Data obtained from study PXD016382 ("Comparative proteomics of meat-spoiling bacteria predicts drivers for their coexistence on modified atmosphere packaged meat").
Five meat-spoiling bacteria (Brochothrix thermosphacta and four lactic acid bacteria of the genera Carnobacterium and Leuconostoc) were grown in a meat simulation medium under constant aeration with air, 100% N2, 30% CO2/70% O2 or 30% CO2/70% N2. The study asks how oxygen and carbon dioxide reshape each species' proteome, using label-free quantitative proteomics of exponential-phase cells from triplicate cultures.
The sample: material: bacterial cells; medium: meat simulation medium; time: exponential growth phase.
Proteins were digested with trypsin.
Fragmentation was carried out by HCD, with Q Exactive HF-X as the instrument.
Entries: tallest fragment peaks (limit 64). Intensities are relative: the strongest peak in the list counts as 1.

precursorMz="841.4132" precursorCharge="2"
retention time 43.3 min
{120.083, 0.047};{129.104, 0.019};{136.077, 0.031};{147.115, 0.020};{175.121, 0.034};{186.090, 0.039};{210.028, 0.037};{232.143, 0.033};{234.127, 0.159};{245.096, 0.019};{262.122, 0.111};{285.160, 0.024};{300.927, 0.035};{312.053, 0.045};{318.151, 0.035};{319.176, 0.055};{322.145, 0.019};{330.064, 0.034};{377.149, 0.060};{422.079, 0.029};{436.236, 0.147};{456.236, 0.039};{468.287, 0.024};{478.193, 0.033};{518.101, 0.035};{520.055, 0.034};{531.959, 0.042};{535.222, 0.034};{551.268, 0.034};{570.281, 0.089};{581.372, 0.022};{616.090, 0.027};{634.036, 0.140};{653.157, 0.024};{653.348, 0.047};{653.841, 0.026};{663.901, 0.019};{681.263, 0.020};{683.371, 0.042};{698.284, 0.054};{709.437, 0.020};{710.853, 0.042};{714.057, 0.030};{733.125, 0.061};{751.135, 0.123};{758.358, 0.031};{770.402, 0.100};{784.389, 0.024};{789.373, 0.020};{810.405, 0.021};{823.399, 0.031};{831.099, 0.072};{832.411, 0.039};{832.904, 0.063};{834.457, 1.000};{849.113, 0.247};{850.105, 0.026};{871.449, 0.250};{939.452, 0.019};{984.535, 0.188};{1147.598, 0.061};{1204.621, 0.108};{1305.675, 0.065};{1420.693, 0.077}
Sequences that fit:
* NFDTGYITSINHSGR (confidence 0.99)
Mods: none; Calculated mass: 1680.7856 Da; Share of listed intensity explained: 41%; Cleavages seen: 14 of 14; Order taken from the database: none
Fragment annotation: 120.083 F immonium | 136.077 Y immonium | 175.121 y1 | 232.143 y2 | 234.127 a2 | 245.096 b2-NH3 | 262.122 b2 | 319.176 y3 | 322.145 int. TGY | 377.149 b3 | 456.236 y4 | 535.222 b5 | 570.281 y5 | 681.263 b6-NH3 | 683.371 y6 | 698.284 b6 | 710.853 y13^2+ | 770.402 y7 | 784.389 y14^2+ | 832.411 precursor-H2O^2+ | 832.904 precursor-NH3^2+ | 871.449 y8 | 984.535 y9 | 1147.598 y10 | 1204.621 y11 | 1305.675 y12 | 1420.693 y13